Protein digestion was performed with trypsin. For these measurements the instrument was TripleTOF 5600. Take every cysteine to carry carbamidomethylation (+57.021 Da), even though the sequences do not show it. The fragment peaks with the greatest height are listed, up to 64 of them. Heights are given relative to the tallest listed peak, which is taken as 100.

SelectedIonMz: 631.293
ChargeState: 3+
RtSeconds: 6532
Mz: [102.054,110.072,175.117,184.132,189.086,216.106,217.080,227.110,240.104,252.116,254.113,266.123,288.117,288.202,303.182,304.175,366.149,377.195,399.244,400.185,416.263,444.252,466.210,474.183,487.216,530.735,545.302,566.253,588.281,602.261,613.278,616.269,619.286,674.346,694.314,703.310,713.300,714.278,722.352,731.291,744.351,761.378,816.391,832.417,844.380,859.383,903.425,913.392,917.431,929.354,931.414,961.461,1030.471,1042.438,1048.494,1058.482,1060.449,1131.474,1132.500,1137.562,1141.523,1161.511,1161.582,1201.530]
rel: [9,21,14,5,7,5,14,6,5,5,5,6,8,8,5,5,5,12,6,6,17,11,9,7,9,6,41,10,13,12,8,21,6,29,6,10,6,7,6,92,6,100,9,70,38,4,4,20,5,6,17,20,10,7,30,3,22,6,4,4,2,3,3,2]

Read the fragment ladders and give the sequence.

Precursor record: m/z 631.293 | charge 3+ | neutral mass 1890.857 Da.

y ions: C-terminus first, starting mass water plus a proton (19.018):
y1 175.117: +156.099 = R
y2 288.202: +113.085 = L/I
y3 416.263: +128.061 = Q
y4 545.302: +129.039 = E
y5 674.346: +129.044 = E
y6 761.378: +87.032 = S
y7 832.417: +71.039 = A
y8 961.461: +129.044 = E
y9 1048.494: +87.033 = S
y10 1161.582: +113.088 = L/I
Difference between MH+ and the last y ion: 730.28 = an unassigned stretch

b series, read from the N-terminus, beginning at a proton (1.007):
b? 602.261: +601.254 = an unassigned stretch
b? 731.291: +129.030 = E
b? 844.380: +113.089 = L/I
b? 931.414: +87.034 = S
b? 1060.449: +129.035 = E
b? 1131.474: +71.025 = A

The steps fix <gap 601.254>ELSEASEEQLR, where a mass stands for residues that they leave open. Any L could be I.

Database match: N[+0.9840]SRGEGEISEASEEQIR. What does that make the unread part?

601.254 = N[+0.9840]SRGEG (calculated 601.246)
Whole peptide: calculated 1890.856 Da, measured 1890.857.

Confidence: 95%
Peak identities: imm(E) 102.054 | y1 175.117 | int. SE-CO 189.086 | int. SE 217.080 | int. SEA 288.117 | y2 288.202 | b7 2+ 366.149 | y3 416.263 | b9 2+ 466.210 | int. SEEQ 474.183 | b10 2+ 530.735 | y4 545.302 | b11 2+ 566.253 | b6 602.261 | y5 674.346 | b7-NH3 714.278 | b7 731.291 | y6-NH3 744.351 | y6 761.378 | a8 816.391 | y7 832.417 | b8 844.380 | b16 2+ 859.383 | b9-H2O 913.392 | b9 931.414 | y8 961.461 | y9-H2O 1030.471 | b10-H2O 1042.438 | y9 1048.494 | b10 1060.449 | b11 1131.474 | y10 1161.582